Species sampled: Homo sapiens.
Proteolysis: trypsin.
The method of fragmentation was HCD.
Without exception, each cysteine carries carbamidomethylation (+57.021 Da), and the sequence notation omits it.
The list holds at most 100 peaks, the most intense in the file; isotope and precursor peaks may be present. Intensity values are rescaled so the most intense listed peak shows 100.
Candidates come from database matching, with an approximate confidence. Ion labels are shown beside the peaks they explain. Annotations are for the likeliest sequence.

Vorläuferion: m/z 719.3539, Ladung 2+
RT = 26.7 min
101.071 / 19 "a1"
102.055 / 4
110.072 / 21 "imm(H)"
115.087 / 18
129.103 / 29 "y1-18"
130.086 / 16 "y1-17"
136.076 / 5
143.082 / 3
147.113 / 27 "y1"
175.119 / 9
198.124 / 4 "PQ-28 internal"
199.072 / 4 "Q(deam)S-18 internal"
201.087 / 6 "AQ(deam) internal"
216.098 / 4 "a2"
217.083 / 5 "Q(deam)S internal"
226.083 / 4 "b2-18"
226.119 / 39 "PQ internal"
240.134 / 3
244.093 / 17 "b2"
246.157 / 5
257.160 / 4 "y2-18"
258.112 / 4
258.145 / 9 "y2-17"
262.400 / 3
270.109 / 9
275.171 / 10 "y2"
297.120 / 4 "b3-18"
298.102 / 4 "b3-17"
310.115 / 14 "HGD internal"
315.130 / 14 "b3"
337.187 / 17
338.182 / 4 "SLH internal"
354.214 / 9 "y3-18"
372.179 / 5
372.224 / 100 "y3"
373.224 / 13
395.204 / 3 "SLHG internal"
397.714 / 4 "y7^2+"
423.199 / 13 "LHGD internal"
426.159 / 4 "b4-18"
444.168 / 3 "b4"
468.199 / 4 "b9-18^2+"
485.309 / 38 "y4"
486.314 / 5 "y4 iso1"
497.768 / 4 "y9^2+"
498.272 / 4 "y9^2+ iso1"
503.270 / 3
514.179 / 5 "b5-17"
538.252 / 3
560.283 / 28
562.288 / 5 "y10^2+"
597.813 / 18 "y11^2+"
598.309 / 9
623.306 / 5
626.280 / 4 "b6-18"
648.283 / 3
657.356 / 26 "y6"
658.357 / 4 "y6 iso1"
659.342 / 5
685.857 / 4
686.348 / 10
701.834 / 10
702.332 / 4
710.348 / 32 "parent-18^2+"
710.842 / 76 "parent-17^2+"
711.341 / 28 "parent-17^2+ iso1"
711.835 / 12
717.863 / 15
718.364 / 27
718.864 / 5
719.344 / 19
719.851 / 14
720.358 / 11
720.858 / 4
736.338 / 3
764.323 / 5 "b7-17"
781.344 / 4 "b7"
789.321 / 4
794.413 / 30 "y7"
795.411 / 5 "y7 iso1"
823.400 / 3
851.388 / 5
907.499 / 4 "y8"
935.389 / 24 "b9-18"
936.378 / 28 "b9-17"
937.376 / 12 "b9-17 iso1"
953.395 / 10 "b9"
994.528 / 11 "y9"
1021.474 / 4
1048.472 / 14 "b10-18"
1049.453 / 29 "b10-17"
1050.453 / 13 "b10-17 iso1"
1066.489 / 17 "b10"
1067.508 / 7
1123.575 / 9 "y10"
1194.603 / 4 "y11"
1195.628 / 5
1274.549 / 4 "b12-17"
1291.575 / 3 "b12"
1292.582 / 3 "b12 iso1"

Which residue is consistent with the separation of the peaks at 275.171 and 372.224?
The interval measures 97.053 and matches proline (P), residue mass 97.053.

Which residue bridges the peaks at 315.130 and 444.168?
For a gap of 129.038, the match is glutamine (Q) with deamidation, with residue mass 129.043.

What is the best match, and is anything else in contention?
1. QDAQ(deam)SLHGDIPQK: secure